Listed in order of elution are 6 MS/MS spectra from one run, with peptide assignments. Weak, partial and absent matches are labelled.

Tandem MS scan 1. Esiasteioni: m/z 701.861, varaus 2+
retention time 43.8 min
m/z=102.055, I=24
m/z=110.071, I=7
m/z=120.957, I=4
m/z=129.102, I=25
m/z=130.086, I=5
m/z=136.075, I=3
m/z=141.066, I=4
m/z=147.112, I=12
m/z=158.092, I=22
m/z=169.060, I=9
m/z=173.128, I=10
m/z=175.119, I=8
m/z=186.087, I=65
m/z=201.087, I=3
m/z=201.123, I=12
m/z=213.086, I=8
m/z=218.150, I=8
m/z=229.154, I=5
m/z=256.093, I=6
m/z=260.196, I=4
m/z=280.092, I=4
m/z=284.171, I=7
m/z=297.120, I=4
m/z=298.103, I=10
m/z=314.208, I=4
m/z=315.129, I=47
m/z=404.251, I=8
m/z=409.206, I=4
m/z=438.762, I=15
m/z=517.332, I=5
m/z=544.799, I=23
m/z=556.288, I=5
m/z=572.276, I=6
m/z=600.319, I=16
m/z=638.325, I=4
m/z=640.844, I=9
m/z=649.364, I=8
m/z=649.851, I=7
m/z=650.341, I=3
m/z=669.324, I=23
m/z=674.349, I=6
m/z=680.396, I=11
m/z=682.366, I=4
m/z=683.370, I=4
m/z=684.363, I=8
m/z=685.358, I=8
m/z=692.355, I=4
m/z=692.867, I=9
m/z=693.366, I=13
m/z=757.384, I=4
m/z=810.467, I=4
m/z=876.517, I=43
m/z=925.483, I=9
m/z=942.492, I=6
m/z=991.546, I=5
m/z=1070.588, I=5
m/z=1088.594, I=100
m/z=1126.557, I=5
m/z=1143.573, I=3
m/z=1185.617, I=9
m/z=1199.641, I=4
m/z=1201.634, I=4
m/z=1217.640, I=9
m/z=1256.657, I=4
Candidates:
1. NAEPDPVYIKEK - 0.99
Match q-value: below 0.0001
Peak assignments: y9 = 1088.594, b2 = 186.087, b3 = 315.129, y7 = 876.517, y1-H2O = 129.102, imm. E = 102.055, y9++ = 544.799, a2 = 158.092, y10-H2O++ = 600.319, y7++ = 438.762, y1 = 147.112, y5 = 680.396, b3-NH3 = 298.103, y10 = 1217.640, b2-NH3 = 169.060, PDPVYI internal = 685.358, PD internal = 213.086, y3 = 404.251, y9-H2O = 1070.588, y4 = 517.332, y8 = 991.546, y1-NH3 = 130.086, PDPV internal = 409.206, b3-H2O = 297.120, imm. Y = 136.075, AE internal = 201.087
Probable co-eluting peptide: SILYDKELQHR/2 at m/z 701.38, with y1 = 175.119, b2 = 201.123, b3 = 314.208, y5 = 682.366, y7 = 925.483, y9 = 1201.634

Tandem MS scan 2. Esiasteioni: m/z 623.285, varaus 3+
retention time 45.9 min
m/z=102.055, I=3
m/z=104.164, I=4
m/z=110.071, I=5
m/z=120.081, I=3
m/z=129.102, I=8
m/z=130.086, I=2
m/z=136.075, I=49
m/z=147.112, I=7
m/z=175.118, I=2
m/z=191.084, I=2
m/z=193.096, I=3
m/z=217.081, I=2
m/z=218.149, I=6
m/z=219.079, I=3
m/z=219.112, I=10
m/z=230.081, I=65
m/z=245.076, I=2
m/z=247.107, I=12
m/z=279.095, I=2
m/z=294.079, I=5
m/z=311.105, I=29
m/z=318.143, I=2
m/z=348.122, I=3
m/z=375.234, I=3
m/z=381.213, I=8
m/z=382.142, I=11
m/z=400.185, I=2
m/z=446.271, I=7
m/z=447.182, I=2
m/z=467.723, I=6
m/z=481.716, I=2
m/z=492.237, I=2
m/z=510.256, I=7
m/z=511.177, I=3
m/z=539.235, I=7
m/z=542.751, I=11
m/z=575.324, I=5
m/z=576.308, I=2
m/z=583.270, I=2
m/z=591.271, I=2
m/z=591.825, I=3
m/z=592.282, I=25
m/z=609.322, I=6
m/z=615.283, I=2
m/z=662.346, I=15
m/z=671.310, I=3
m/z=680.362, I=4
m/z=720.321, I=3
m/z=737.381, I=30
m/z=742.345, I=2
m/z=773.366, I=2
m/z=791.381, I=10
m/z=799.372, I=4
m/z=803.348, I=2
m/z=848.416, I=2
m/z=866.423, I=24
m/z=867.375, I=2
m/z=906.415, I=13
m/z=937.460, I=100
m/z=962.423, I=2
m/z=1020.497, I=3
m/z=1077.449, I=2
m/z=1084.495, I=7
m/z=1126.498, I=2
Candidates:
1. HKEFEAGYDESEASLR - 0.99
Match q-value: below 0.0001
Peak assignments: imm. Y = 136.075, y6 = 662.346, y8 = 906.415, y7 = 791.381, y4 = 446.271, b9++ = 539.235, y5 = 575.324, imm. H = 110.071, b7 = 799.372, imm. E = 102.055, y3 = 375.234, imm. F = 120.081, b5 = 671.310, y1 = 175.118, y10 = 1126.498, y7-H2O = 773.366, b6 = 742.345, b7++ = 400.185, b8++ = 481.716, b9 = 1077.449, b8 = 962.423
Probable co-eluting peptide: YM[Oxidation]AEGAVEYAK/2 at m/z 624.28, with y1 = 147.112, y2 = 218.149, b2 = 311.105, y3 = 381.213, b3 = 382.142, y4 = 510.256, y5 = 609.322, y6 = 680.362, y7 = 737.381, y8 = 866.423, y9 = 937.460, y10 = 1084.495

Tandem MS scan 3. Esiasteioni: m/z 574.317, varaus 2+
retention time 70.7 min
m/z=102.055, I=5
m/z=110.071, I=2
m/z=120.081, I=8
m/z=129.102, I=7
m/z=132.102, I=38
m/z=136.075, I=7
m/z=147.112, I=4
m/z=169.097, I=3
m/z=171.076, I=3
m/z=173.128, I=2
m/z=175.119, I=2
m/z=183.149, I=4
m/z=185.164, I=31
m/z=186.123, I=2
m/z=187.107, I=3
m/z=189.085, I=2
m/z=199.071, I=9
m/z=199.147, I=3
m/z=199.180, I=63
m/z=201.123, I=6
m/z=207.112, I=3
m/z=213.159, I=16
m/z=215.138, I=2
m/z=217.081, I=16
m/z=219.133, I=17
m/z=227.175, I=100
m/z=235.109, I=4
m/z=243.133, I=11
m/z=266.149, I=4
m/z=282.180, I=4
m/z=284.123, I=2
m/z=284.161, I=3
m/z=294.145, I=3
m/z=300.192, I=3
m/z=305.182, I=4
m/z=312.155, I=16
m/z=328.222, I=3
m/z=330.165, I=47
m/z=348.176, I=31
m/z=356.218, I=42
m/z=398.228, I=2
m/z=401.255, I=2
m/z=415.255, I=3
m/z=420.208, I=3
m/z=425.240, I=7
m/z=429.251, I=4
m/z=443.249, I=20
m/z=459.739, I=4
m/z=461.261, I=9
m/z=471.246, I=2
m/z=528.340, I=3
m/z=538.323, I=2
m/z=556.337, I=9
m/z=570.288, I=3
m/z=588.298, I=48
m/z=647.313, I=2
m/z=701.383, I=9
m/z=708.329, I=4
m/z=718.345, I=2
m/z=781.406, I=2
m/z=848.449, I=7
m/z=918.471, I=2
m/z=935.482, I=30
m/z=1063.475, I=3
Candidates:
1. VLSFIPADTGK - 0.90
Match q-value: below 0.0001
Peak assignments: y6 = 588.298, a2 = 185.164, y9 = 935.482, b2 = 213.159, y7 = 701.383, imm. F = 120.081, y8 = 848.449, y1-H2O = 129.102, y1 = 147.112, y3 = 305.182, b4-H2O = 429.251, b3-H2O = 282.180, b3 = 300.192, y6-H2O = 570.288, y4 = 420.208, y2-NH3 = 187.107, PAD internal = 284.123, y2-H2O = 186.123

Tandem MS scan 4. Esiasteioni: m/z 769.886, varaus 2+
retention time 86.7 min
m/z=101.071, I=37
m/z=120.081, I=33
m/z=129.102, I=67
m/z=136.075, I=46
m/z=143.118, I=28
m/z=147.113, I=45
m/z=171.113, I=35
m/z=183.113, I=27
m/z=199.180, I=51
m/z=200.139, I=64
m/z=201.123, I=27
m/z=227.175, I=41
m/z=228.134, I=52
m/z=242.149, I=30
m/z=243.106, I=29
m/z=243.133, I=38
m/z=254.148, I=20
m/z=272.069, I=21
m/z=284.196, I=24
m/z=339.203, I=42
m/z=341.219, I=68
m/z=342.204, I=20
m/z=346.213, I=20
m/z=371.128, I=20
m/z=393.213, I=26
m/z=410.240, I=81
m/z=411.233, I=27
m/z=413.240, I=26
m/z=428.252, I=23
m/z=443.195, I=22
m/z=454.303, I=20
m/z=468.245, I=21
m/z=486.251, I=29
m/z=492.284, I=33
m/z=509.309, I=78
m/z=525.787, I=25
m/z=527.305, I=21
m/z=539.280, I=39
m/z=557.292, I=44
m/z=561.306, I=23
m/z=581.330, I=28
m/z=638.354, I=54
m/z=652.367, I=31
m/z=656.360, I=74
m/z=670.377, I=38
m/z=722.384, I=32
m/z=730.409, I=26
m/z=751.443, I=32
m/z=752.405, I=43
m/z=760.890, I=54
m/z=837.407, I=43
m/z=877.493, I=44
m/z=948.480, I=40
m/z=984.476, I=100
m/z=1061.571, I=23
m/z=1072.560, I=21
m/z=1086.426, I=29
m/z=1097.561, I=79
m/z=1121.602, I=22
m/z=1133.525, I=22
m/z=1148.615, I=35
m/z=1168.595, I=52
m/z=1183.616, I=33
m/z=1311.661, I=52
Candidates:
1. AGNQALFDAVETFR - 0.90
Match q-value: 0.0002
Peak assignments: y8 = 984.476, y9 = 1097.561, y10 = 1168.595, y7 = 837.407, a2 = 101.071, imm. F = 120.081, y6 = 722.384, b3 = 243.106

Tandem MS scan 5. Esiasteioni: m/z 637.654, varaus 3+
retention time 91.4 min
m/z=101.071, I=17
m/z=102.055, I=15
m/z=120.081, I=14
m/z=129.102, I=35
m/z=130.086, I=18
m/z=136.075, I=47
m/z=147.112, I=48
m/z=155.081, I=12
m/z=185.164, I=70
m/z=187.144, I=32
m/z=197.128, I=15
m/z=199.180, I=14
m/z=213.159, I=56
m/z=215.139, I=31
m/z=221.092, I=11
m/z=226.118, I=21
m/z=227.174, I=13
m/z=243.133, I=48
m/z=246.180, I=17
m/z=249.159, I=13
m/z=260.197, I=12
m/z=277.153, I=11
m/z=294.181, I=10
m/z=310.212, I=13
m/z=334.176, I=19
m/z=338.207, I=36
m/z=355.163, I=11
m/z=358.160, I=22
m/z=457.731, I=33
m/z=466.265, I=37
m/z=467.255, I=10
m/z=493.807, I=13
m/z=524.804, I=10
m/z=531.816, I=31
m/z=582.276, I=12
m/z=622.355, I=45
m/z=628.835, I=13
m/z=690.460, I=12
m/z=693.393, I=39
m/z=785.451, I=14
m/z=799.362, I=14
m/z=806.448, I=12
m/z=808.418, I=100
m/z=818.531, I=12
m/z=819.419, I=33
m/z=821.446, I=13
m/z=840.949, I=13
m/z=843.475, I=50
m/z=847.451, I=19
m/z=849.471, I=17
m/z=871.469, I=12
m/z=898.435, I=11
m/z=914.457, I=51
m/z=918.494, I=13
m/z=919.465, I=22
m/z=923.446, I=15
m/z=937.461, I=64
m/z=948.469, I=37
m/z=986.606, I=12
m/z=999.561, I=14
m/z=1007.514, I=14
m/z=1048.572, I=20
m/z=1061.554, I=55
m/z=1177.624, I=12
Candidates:
1. MDNDIPLVVPEVNAADAK - 0.60
2. other - 0.40
Peak assignments: y9 = 914.457, y1 = 147.112, y1-H2O = 129.102, y9++ = 457.731, y1-NH3 = 130.086, imm. E = 102.055, b7 = 799.362, b8 = 898.435

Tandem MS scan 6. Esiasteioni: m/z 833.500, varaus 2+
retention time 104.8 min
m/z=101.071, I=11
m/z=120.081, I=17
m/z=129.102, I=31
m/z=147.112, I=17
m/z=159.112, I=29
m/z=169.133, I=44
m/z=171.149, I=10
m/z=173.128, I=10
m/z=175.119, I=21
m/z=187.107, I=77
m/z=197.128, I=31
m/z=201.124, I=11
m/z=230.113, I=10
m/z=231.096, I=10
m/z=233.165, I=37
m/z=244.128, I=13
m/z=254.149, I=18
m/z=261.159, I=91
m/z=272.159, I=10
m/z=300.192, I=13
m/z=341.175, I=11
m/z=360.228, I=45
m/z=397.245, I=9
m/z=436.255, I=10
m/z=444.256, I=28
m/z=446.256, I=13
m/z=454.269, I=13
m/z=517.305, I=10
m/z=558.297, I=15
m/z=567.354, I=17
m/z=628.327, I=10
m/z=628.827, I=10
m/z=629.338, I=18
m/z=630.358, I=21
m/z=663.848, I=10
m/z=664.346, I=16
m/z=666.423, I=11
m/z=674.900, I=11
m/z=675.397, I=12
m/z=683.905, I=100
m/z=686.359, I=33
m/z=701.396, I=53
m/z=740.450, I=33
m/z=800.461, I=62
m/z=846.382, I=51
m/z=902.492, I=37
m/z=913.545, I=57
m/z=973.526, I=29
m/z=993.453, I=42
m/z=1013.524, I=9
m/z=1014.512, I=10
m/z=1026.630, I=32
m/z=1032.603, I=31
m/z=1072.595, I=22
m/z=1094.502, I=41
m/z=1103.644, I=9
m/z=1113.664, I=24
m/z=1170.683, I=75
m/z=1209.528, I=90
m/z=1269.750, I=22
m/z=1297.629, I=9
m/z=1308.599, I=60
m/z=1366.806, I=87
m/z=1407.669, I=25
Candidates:
1. SVLPVGSLLVANEVIR - 0.99
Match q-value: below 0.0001
Peak assignments: y13++ = 683.905, y13 = 1366.806, b2 = 187.107, y11 = 1170.683, y7 = 800.461, y8 = 913.545, y6 = 701.396, PV-CO internal = 169.133, y14++ = 740.450, y9 = 1026.630, PV internal = 197.128, a2 = 159.112, y10 = 1113.664, y12 = 1269.750, y1 = 175.119, y5 = 630.358, PVG internal = 254.149, b3 = 300.192, VGS internal = 244.128, PVGSL internal = 454.269, y13-NH3++ = 675.397, SL internal = 201.124, y13-H2O++ = 674.900, SL-CO internal = 173.128, b4 = 397.245
Probable co-eluting peptide: LFVVDTFC[Carbamidomethyl]GANPATR/2 at m/z 834.41, with b2 = 261.159, b3 = 360.228, y4 = 444.256, y5 = 558.297, y6 = 629.338, y7 = 686.359, y9 = 993.453, y10 = 1094.502, y11 = 1209.528, y12 = 1308.599, y13 = 1407.669

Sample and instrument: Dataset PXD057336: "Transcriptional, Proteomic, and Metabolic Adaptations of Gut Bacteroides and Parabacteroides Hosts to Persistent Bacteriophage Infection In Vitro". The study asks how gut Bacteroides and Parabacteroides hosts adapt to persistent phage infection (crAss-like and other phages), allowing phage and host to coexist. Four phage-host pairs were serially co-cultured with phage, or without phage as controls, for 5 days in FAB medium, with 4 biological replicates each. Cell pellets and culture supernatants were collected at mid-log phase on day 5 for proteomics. Enzymatic digestion was performed using trypsin. Tandem mass spectra were obtained on Orbitrap Exploris 480 by means of HCD fragmentation.